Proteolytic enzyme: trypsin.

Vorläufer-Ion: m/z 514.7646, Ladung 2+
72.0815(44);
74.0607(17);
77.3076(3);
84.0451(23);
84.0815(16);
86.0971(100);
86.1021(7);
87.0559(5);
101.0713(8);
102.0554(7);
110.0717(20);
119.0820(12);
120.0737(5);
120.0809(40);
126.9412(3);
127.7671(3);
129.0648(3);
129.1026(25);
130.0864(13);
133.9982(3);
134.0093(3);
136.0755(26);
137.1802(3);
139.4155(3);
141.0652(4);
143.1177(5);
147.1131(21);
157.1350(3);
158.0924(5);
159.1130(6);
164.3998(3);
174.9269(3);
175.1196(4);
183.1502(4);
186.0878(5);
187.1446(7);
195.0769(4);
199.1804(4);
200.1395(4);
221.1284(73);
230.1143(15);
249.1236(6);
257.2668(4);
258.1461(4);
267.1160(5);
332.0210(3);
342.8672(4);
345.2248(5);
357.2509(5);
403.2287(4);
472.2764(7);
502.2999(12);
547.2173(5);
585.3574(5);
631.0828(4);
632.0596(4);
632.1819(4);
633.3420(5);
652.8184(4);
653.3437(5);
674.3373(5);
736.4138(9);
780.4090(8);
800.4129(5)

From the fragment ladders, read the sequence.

For precursor m/z 514.7646 and charge 2+: neutral mass 1027.515 Da.

y series read C-terminus first; origin at water plus a proton (19.018):
y1 147.1131: +128.0953 = K
y3 403.2287: +256.1156 = tentatively Q + Q
y4 502.2999: +99.0712 = V
y5 633.3420: +131.0421 = M
y6 780.4090: +147.0670 = F
Going from the last y ion to the whole peptide (MH+): 248.11 = tentatively F + T, order unknown

Partial sequence: (248.11 Da)FMV(256.1156 Da)K.

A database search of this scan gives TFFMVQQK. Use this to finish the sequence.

The gap of 248.11 is TF, calculated 248.116.
The gap of 256.1156 is QQ, calculated 256.117.
Total: 1027.516 Da calculated, 1027.515 Da from the precursor.

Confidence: 0.99
Fragment assignments: {"a2": 221.1284, "imm V": 72.0815, "imm F": 120.0809, "y1-H2O": 129.1026, "imm Q-NH3": 84.0451, "y1": 147.1131, "a1": 74.0607, "imm K-NH3": 84.0815, "y1-NH3": 130.0864, "y4": 502.2999, "y6": 780.4090, "imm Q": 101.0713, "b2": 249.1236, "y5": 633.3420, "y3": 403.2287, "y2-NH3": 258.1461}